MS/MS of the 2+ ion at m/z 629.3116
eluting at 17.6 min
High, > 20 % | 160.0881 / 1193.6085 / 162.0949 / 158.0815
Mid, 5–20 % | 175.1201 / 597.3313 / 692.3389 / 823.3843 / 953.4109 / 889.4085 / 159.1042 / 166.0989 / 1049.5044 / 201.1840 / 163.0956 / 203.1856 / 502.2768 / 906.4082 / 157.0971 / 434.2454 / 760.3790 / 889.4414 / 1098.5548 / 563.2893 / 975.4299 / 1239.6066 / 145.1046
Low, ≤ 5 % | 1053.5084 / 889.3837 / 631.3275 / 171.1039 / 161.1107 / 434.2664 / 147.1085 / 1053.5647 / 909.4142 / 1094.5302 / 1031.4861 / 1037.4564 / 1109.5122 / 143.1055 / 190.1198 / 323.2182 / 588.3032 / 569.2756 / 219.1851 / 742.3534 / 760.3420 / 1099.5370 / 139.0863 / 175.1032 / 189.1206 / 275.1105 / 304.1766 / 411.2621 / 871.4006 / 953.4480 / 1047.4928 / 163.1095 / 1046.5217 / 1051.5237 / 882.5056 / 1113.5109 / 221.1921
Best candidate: (itraq8)-EEEMM(ox)IR
Match probability: 85%
Other contenders: (itraq8)-EEEM(ox)MIR (5%)
Positional isomers that this scan does not fully resolve.
Mods: an iTRAQ 8-plex tag on the N-terminus and oxidation on M5
Theoretical neutral mass: 1256.6048 Da
Matched intensity: 10%
Organism: Mus musculus
Order not fixed by the main ion series: E1-E2, M5-I6
Annotated peaks, taking the likeliest candidate:
m/z 175.1201: y(1)
m/z 563.2893: b(2)
m/z 692.3389: b(3)
m/z 823.3843: b(4)
m/z 502.2768: y(4)-CH4SO
m/z 631.3275: y(5)-CH4SO

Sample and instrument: The sample analysed here came from Mus musculus. Sample details: material: cultured fibroblast cells; time: 24 h treatment; medium: DMEM with 10% fetal bovine serum; mixed in run: normal NIH-3T3 and Ras-transformed NIH-3T3 cells treated with vehicle (DMSO), geldanamycin, PU-H71 or pochoxime A. Protein cleavage by trypsin. Tandem mass spectra were obtained on TripleTOF 5600.